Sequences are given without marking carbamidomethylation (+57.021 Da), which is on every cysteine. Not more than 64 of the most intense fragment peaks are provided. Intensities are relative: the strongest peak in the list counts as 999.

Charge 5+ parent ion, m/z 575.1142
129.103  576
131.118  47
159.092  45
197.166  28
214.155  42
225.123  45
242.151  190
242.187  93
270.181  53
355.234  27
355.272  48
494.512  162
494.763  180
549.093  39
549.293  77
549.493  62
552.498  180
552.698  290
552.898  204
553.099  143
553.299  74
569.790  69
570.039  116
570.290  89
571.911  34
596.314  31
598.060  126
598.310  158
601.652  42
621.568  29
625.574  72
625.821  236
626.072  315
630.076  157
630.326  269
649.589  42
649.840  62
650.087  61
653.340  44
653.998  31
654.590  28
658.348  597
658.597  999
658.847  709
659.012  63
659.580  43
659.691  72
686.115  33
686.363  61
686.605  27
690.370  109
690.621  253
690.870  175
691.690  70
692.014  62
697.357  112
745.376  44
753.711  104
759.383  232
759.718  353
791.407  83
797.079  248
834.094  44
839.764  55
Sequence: IKLQIWDTAGQERFRSITRAYYR
Assignment confidence: 90%
Modified residues: none | Calculated monoisotopic mass: 2870.5304 Da | Intensity explained: 37% | Cleavages seen: 8 of 22
Ion assignments:
601.652 y14³⁺
659.012 y16³⁺ +TA
697.357 y17³⁺ +D
759.383 y18³⁺ +W
797.079 y19³⁺ +I
839.764 y20³⁺ +Q
552.498 y22⁵⁺ +KL
242.187 b2 +IK
355.272 b3 +L
658.348 y10-NH3²⁺
159.092 W immonium
552.698 y22⁵⁺ 13C
552.898 y22⁵⁺ 13C2
553.099 y22⁵⁺ 13C3
658.847 y10-NH3²⁺ 13C
759.718 y18³⁺ 13C

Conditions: Sample: Homo sapiens. Digestion enzyme: trypsin. Peptide fragmentation: HCD.